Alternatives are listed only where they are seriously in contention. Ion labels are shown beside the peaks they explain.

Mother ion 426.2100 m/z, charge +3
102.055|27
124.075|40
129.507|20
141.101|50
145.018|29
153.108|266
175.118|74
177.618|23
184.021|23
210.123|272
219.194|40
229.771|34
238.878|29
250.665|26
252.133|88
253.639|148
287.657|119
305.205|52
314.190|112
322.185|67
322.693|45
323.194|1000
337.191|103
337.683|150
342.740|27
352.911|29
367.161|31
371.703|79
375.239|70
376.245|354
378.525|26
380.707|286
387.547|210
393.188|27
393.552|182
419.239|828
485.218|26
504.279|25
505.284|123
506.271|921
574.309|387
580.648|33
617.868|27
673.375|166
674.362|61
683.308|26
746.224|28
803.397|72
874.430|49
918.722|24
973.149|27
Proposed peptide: unassigned

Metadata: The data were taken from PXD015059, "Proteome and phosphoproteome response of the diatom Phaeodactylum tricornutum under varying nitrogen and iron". Taxon: Phaeodactylum tricornutum. Sample conditions: material: cells; fraction: fraction 2. Instrument used: LTQ Orbitrap Velos.